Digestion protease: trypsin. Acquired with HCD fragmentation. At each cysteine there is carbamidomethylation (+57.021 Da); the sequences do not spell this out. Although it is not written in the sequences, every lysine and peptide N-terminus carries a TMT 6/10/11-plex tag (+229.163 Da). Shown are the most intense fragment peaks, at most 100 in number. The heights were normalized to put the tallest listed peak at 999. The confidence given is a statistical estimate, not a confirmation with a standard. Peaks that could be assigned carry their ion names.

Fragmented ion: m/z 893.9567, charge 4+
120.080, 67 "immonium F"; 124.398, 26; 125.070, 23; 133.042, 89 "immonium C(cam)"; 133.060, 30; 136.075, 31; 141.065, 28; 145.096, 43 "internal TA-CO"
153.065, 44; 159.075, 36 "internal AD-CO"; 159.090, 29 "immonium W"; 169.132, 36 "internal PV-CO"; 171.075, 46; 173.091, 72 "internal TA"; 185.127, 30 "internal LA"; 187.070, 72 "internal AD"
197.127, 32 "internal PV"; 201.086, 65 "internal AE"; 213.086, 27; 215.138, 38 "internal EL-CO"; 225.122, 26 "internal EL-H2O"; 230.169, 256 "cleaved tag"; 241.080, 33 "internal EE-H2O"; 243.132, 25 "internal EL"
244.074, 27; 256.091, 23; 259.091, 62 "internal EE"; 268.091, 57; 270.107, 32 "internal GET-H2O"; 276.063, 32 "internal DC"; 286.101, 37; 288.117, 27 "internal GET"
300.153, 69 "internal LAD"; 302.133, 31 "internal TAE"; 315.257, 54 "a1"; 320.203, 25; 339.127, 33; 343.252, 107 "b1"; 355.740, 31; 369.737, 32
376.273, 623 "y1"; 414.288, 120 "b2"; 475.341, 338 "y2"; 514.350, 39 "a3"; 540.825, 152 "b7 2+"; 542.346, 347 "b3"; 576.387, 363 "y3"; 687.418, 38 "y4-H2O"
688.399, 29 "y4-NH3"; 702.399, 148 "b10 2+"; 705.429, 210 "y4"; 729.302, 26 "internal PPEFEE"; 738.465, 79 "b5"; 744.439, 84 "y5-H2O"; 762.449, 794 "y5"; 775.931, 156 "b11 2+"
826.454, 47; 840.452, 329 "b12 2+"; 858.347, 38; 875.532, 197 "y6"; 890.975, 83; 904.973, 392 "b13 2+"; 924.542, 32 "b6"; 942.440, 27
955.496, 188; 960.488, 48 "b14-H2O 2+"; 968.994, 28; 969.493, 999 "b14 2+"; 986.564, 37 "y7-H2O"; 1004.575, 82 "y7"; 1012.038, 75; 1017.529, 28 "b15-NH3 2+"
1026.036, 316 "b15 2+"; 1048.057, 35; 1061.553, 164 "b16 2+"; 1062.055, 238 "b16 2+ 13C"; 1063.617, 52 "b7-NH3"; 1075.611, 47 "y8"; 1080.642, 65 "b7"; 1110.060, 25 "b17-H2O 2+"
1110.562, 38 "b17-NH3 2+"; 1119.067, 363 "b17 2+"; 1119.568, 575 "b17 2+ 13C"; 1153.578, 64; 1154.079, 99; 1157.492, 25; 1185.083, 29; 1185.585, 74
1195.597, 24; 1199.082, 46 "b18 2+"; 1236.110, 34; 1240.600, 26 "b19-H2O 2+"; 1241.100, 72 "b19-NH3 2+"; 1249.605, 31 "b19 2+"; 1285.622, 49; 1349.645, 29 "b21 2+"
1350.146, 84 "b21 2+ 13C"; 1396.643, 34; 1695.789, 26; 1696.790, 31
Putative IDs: {"LAQPVWRPPEFEEELADCTAELGETVK": "almost certain, 99%"}
PTMs: only the fixed ones
Molecular formula: C154[13C]8H252N36[15N]2O50S
Calculated mass: 3571.8274 Da
Error: -8.3 ppm
Explained intensity: 86%
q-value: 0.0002
Order not shown by the fragments: P4-V5, P8-E10